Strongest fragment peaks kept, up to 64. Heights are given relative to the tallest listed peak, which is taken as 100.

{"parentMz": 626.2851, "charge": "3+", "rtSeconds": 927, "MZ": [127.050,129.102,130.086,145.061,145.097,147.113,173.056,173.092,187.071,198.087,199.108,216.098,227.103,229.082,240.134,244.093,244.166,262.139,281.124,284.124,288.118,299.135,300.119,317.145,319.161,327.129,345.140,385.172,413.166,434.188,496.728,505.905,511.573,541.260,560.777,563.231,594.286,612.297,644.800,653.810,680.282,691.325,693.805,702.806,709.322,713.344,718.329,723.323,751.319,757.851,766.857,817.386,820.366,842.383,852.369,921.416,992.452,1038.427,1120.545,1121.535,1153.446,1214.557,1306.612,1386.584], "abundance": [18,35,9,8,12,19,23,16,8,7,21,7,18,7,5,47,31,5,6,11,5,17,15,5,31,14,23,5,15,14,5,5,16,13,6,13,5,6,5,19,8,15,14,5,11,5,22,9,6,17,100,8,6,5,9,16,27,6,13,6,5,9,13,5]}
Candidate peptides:
* GDATPEGEKATEKEN(+0.98)GDK | almost certain, 99%
Modified residues: deamidation on N15 | Calculated monoisotopic mass: 1875.8334 Da | Backbone bonds with an ion: 15 of 17 | From protein: Hypoxia up-regulated protein 1 (HYOU1, Q9Y4L1) | Residues: 643-660 | Protein's organism: Homo sapiens
Ion assignments:
129.102: y1-H2O
130.086: y1-NH3
145.061: a2
145.097: int(AT-CO)
147.113: y1
173.056: b2
173.092: int(AT)
187.071: int(DA)
199.108: int(TP)
216.098: a3
227.103: int(PE)
244.093: b3
262.139: y2
284.124: int(PEG)
288.118: int(DAT)
317.145: a4
319.161: y3
327.129: b4-H2O
345.140: b4
385.172: int(DATP)
413.166: int(PEGE)
434.188: y4
496.728: y9++
541.260: int(PEGEK)
560.777: y10++
563.231: y5
612.297: int(PEGEKA)
644.800: y12-H2O++
653.810: y12++
691.325: y6
709.322: y13-H2O++
718.329: y13++
757.851: y14-H2O++
766.857: y14++
817.386: y15++
820.366: y7
921.416: y8
992.452: y9
1120.545: y10
1306.612: y12

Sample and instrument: Organism(s): Homo sapiens. Sample details: clinical group: histologically normal; time: adult; material: testis; extract: basic reversed-phase peptide fractionation; method: basic reversed-phase fractionation, LTQ Orbitrap Elite; fraction: 07. enzyme=trypsin. How were the ions fragmented? By HCD.